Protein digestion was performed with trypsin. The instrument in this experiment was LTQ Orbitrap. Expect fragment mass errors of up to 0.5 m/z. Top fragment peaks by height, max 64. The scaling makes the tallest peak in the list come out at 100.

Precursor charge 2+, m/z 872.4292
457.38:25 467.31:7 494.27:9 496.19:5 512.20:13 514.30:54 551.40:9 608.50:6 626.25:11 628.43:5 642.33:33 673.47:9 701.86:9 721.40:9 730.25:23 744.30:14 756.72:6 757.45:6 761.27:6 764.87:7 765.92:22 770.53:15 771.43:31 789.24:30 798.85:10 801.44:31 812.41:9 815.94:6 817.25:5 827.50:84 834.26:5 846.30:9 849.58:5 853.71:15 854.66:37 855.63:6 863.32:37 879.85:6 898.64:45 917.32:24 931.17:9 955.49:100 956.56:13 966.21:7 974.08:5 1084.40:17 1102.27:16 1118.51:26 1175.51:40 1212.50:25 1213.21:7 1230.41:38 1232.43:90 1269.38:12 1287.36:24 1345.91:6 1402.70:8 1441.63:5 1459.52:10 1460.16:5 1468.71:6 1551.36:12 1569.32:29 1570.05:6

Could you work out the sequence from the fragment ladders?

With m/z 872.4292 and charge 2+, the precursor has a neutral mass of 1742.844 Da.

y ladder, starting at 19.018 for water plus a proton, read from the C-terminus:
y? 457.38: +438.36 = a stretch that the mass alone does not identify
y? 514.30: +56.92 = G
y? 642.33: +128.03 = K/Q
y? 770.53: +128.20 = K/Q
y? 827.50: +56.97 = G
y? 898.64: +71.14 = A
y? 955.49: +56.85 = G
y? 1118.51: +163.02 = Y
y? 1175.51: +57.00 = G
y? 1232.43: +56.92 = G
y? 1402.70: +170.27 = a mass that would fit A + V, or G + L/I
y? 1459.52: +56.82 = G
End of the y ladder to MH+: 284.33 = a mass that would fit F + H, or H + M(+15.99), or K/Q + R

b ions in order from the N-terminus, measured from a proton (1.007):
b? 512.20: +511.19 = a stretch that the mass alone does not identify
b? 626.25: +114.05 = a mass that would fit N, or G + G
b? 789.24: +162.99 = Y
b? 846.30: +57.06 = G
b? 917.32: +71.02 = A
b? 1102.27: +184.95 = a mass that would fit A + N, or G + K/Q
b? 1230.41: +128.14 = K/Q
b? 1287.36: +56.95 = G
b? 1441.63: +154.27 = a mass that would fit G + P
Step from the final b ion to the whole peptide (MH+ - H2O): 284.21 = a mass that would fit F + H, or H + M(+15.99), or K/Q + R

Reading, N- to C-terminus: <gap 284.33>G<gap 170.27>GGYGAG(K/Q)(K/Q)G<gap 154.27><gap 284.21> (unresolved stretches are given as masses).

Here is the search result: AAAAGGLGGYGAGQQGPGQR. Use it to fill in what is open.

284.33 = AAAA (calculated 284.148)
170.27 = GL (calculated 170.106)
154.27 = PG (calculated 154.074)
284.21 = QR (calculated 284.160)
The peptide's calculated mass is 1742.845 Da.

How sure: 99%
Fragment annotation: 457.38 -> y4, 494.27 -> b7-H2O, 496.19 -> y5-H2O, 512.20 -> b7, 514.30 -> y5, 551.40 -> b8-H2O, 626.25 -> b9, 642.33 -> y6, 673.47 -> y14²⁺, 701.86 -> y15²⁺, 730.25 -> y16²⁺, 761.27 -> a10, 765.92 -> y17²⁺, 770.53 -> y7, 771.43 -> b10-H2O, 789.24 -> b10, 801.44 -> y18²⁺, 827.50 -> y8, 846.30 -> b11, 863.32 -> precursor-H2O²⁺, 898.64 -> y9, 917.32 -> b12, 955.49 -> y10, 956.56 -> y10 isotope, 1084.40 -> b14-H2O, 1102.27 -> b14, 1118.51 -> y11, 1175.51 -> y12, 1212.50 -> b15-H2O, 1230.41 -> b15, 1232.43 -> y13, 1287.36 -> b16, 1402.70 -> y15, 1441.63 -> b18, 1459.52 -> y16